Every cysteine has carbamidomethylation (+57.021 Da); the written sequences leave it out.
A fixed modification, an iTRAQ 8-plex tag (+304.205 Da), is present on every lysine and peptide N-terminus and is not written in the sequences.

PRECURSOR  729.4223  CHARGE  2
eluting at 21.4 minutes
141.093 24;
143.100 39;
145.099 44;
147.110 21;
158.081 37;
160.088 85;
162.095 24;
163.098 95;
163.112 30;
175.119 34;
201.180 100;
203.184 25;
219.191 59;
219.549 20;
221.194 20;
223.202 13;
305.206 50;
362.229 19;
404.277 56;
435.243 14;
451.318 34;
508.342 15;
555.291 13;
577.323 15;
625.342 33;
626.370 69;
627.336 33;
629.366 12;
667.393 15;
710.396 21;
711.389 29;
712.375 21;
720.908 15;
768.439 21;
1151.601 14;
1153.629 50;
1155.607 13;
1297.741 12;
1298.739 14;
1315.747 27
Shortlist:
1) TGNLTSEK, fairly confident
Modified residues: only the fixed ones; Formula: C48[13C]14H108N16[15N]2O21; Source protein: Putative myosin heavy chain, non-muscle-like (C7M84_023302, A0A3R7MQU7); Protein positions: 467-474; Protein's organism: Penaeus vannamei; Observed mass: 1456.830 Da; Residues whose order the peaks leave open: T1-N3, S6-E7
Peak labels: 451.318 -> y_1 | 577.323 -> b_3 | 667.393 -> y_3 | 720.908 -> precursor-NH3(2+) | 768.439 -> y_4

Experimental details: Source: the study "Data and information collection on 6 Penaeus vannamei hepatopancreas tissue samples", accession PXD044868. Material from Penaeus vannamei was analysed. Sample details: material: hepatopancreas; treatment: white spot syndrome virus infection; time: 12 h post infection. Cleaved with trypsin. Spectra from Q Exactive HF.